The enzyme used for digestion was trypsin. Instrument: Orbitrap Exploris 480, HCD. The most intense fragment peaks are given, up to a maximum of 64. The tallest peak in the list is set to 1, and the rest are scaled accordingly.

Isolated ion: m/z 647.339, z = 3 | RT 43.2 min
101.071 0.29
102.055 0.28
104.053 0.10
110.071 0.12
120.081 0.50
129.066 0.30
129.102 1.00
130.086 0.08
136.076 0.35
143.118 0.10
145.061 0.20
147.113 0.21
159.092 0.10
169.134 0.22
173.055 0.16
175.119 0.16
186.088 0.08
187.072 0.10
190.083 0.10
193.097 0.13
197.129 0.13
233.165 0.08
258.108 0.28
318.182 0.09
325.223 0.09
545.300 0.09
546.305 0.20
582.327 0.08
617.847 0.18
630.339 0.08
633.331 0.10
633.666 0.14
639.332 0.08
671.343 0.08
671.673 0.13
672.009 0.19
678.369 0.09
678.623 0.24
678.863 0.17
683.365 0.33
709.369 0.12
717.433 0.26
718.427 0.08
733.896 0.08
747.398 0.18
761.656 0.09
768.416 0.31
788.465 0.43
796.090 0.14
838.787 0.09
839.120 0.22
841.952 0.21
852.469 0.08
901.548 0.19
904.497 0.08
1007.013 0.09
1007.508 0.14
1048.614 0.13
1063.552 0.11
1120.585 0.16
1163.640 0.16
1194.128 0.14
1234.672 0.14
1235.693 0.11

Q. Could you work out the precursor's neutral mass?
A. With 1.00728 as the proton mass, (m/z − 1.00728) × 3 = 1938.995 Da.

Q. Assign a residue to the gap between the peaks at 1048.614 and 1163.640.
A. Taking the difference yields 115.026, in agreement with aspartate (D), residue mass 115.027.

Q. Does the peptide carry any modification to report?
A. No, none to report.

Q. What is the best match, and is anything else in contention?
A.
#1 AGEFGLMADFLAGNKTGLK - 0.99

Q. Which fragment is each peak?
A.
mz,ion
147.113,y1
717.433,y7
788.465,y8
901.548,y9
1048.614,y10
1163.640,y11
582.327,y11^2+
1234.672,y12
617.847,y12^2+
683.365,y13^2+
768.416,y15^2+
841.952,y16^2+
129.066,b2
258.108,b3
129.102,y1-18
130.086,y1-17
101.071,a2
318.182,FGL internal
102.055,E immonium
104.053,M immonium
120.081,F immonium

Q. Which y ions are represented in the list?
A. y1, y7, y8, y9, y10, y11, y12, y13, y15 and y16.

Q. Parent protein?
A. TraB/GumN family protein (Amuc_1419, B2UKW9), residues 228 to 246.

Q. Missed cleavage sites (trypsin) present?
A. 1, on the C-terminal side of K15.